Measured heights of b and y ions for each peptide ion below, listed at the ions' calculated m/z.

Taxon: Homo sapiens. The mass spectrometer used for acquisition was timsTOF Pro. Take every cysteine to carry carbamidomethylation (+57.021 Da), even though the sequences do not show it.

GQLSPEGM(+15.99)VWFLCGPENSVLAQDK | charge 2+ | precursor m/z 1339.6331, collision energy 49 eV
(386.20 54) (b4+)
(461.24 74) (y4+)
(574.32 29) (y5+)
(612.30 28) (b6+)
(673.39 24) (y6+)
(760.42 100) (y7+)
(816.36 28) (b8+)
(874.46 52) (y8+)
(915.42 49) (b9+)
(1101.50 47) (b10+)
(1157.58 12) (y11+)
(1248.57 55) (b11+)
(1317.61 48) (y12+)
(1361.66 10) (b12+)
(1521.69 23) (b13+)

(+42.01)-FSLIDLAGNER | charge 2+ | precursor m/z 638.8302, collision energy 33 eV
(277.12 43) (b2+)
(304.16 35) (y2+)
(418.20 45) (y3+)
(475.23 71) (y4+)
(546.26 44) (y5+)
(618.31 26) (b5+)
(659.35 50) (y6+)
(774.37 100) (y7+)
(859.46 45) (b8+)
(887.46 44) (y8+)
(1000.54 35) (y9+)
(1087.57 27) (y10+)

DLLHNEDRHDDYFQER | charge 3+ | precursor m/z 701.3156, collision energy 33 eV
(229.12 46) (b2+)
(342.20 35) (b3+)
(432.22 25) (y3+)
(479.26 54) (b4+)
(555.24 39) (y8++)
(565.77 22) (b9++)
(579.29 21) (y4+)
(593.30 24) (b5+)
(623.28 29) (b10++)
(633.29 71) (y9++)
(680.80 20) (b11++)
(690.80 58) (y10++)
(722.35 28) (b6+)
(742.35 50) (y5+)
(755.32 44) (y11++)
(762.33 31) (b12++)
(812.34 75) (y12++)
(835.86 25) (b13++)
(837.37 33) (b7+)
(857.38 31) (y6+)
(880.87 100) (y13++)
(899.89 18) (b14++)
(937.41 31) (y14++)
(972.41 22) (y7+)
(993.47 18) (b8+)
(993.96 4) (y15++)
(1109.46 22) (y8+)

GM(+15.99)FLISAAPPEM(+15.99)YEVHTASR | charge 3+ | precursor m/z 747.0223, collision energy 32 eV
(262.15 21) (y2+)
(352.13 75) (b3+)
(434.24 26) (y4+)
(465.22 39) (b4+)
(571.29 5) (y5+)
(578.30 5) (b5+)
(668.30 22) (y11++)
(716.83 100) (y12++)
(736.37 21) (b7+)
(752.35 12) (y13++)
(787.87 19) (y14++)
(807.41 11) (b8+)
(831.38 31) (y15++)
(887.93 31) (y16++)
(944.47 24) (y17++)
(962.47 12) (y8+)
(1018.00 13) (y18++)
(1130.56 11) (b11+)
(1335.60 17) (y11+)
(1432.65 12) (y12+)

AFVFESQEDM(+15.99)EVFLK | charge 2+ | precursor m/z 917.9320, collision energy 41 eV
(219.11 39) (b2+)
(260.20 100) (y2+)
(318.18 45) (b3+)
(407.27 88) (y3+)
(465.25 48) (b4+)
(506.33 48) (y4+)
(594.29 68) (b5+)
(635.38 80) (y5+)
(681.32 57) (b6+)
(782.41 53) (y6+)
(809.38 79) (b7+)
(897.44 13) (y7+)
(1026.48 65) (y8+)
(1154.54 75) (y9+)
(1241.57 13) (y10+)
(1370.61 27) (y11+)
(1517.68 83) (y12+)

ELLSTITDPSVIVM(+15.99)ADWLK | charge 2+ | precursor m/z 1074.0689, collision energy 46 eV
(243.13 80) (b2+)
(356.22 96) (b3+)
(443.25 52) (b4+)
(446.28 38) (y3+)
(544.30 76) (b5+)
(632.34 62) (y5+)
(657.38 72) (b6+)
(758.43 10) (b7+)
(779.38 100) (y6+)
(873.46 46) (b8+)
(878.44 12) (y7+)
(991.53 44) (y8+)
(1177.63 20) (y10+)
(1274.68 25) (y11+)
(1490.76 12) (y13+)
(1704.89 42) (y15+)

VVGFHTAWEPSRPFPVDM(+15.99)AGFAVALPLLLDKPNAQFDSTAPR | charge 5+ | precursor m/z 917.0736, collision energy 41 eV
(343.21 68) (y3+)
(514.25 87) (b9++)
(531.29 45) (y5+)
(540.29 43) (b5+)
(641.34 34) (b6+)
(646.32 35) (y6+)
(666.34 65) (y12++)
(712.38 34) (b7+)
(780.39 100) (y14++)
(836.94 90) (y15++)
(904.47 19) (b16++)
(942.00 59) (y17++)
(961.98 40) (b17++)
(998.55 45) (y18++)
(1027.50 30) (b9+)
(1034.07 47) (y19++)
(1071.02 54) (b19++)
(1083.60 24) (y20++)
(1099.53 80) (b20++)
(1106.52 35) (y10+)
(1119.12 57) (y21++)
(1192.65 44) (y22++)
(1203.58 11) (y11+)
(1208.58 21) (b22++)
(1258.11 34) (b23++)
(1293.63 54) (b24++)
(1331.67 19) (y12+)

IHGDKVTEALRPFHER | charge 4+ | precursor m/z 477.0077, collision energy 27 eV
(251.15 11) (b2+)
(376.21 8) (b7++)
(421.23 11) (y6++)
(423.20 9) (b4+)
(477.77 22) (y7++)
(513.29 52) (y8++)
(551.29 16) (b5+)
(577.81 47) (y9++)
(588.29 8) (y4+)
(628.33 100) (y10++)
(650.36 9) (b6+)
(677.86 49) (y11++)
(685.34 22) (y5+)
(732.90 16) (b13++)
(741.91 12) (y12++)
(799.43 19) (y13++)
(827.94 14) (y14++)
(951.49 10) (b9+)
(954.53 3) (y7+)

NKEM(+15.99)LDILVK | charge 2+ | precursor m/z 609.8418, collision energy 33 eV
(246.18 72) (y2+)
(359.27 68) (y3+)
(372.19 100) (b3+)
(472.35 39) (y4+)
(632.31 54) (b5+)
(700.46 34) (y6+)
(747.33 22) (b6+)
(847.50 90) (y7+)
(860.42 94) (b7+)
(973.50 24) (b8+)
(976.54 48) (y8+)
(1072.57 25) (b9+)

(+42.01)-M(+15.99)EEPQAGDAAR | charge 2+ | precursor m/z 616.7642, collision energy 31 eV
(317.19 18) (y3+)
(319.10 21) (b2+)
(432.22 19) (y4+)
(448.14 16) (b3+)
(489.24 44) (y5+)
(560.28 56) (y6+)
(673.25 15) (b5+)
(688.34 15) (y7+)
(744.29 18) (b6+)
(785.39 100) (y8+)
(914.43 7) (y9+)
(1043.48 14) (y10+)

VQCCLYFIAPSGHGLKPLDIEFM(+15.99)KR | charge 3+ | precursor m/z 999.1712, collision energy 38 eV
(548.20 100) (b4+)
(582.81 43) (y9++)
(661.28 10) (b5+)
(703.40 21) (y11++)
(824.34 42) (b6+)
(828.95 44) (y14++)
(839.44 46) (y6+)
(872.46 44) (y15++)
(920.99 78) (y16++)
(954.47 9) (y7+)
(956.51 58) (y17++)
(971.41 30) (b7+)
(1013.05 83) (y18++)
(1086.59 55) (y19++)
(1155.53 17) (b9+)
(1164.61 46) (y9+)
(1168.12 38) (y20++)
(1224.66 40) (y21++)
(1304.67 20) (y22++)
(1384.69 33) (y23++)

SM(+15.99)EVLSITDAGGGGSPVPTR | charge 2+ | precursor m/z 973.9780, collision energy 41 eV
(364.12 100) (b3+)
(373.22 51) (y3+)
(576.27 13) (b5+)
(663.30 95) (b6+)
(770.42 32) (y8+)
(827.44 69) (y9+)
(877.43 26) (b8+)
(884.46 35) (y10+)
(955.50 56) (y11+)
(992.46 14) (b9+)
(1070.52 27) (y12+)
(1120.52 16) (b11+)
(1171.57 62) (y13+)

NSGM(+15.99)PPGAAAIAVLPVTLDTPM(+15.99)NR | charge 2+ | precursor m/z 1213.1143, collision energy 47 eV
(259.10 71) (b3+)
(406.14 56) (b4+)
(503.19 55) (b5+)
(533.25 69) (y4+)
(600.24 60) (b6+)
(634.30 74) (y5+)
(657.27 68) (b7+)
(728.30 92) (b8+)
(749.32 62) (y6+)
(799.34 48) (b9+)
(870.38 100) (b10+)
(963.46 79) (y8+)
(983.46 61) (b11+)
(1054.50 53) (b12+)
(1153.57 47) (b13+)
(1159.58 65) (y10+)
(1266.65 52) (b14+)
(1272.66 51) (y11+)
(1371.73 86) (y12+)
(1555.85 34) (y14+)